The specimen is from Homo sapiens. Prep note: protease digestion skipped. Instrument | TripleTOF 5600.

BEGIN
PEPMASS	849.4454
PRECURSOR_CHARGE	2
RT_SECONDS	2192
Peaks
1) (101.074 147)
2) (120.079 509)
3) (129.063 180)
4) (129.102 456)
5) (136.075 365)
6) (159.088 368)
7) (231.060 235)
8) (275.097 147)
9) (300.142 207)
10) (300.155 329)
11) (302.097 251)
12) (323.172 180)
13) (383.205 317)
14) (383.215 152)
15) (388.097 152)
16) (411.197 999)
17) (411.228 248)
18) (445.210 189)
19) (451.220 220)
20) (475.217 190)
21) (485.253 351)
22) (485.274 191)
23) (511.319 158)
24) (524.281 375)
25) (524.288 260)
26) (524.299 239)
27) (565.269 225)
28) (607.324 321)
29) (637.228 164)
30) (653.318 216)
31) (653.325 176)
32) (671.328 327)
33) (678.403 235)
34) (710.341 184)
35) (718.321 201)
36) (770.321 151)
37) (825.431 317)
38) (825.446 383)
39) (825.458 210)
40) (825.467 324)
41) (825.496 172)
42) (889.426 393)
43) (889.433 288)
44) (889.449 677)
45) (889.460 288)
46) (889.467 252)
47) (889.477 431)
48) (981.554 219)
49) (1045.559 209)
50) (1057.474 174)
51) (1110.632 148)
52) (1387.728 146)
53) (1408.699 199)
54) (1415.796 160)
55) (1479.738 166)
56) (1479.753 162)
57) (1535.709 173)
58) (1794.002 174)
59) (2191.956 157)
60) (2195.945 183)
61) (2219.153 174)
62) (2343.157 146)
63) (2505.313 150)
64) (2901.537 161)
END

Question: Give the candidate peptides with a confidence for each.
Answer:
1. (pyro)-QWLLEGVPM(ox)RQAAVT - very strong, 99%

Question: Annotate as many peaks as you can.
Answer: int. LEG at 300.155, a(3) at 383.205, b(3) at 411.197, b(4) at 524.288, b(5) at 653.325, int. PM(ox)RQAA at 671.328, b(6) at 710.341, y(8)-64 at 825.458, b(8)-17 at 889.449, y(8) at 889.460, y(10)-64 at 981.554, y(10) at 1045.559, b(12) at 1408.699, b(13) at 1479.738

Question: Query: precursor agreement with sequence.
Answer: The error is +9.2 ppm relative to the theoretical m/z of 849.4376.

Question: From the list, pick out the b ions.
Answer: b3, b4, b5, b6, b12 and b13.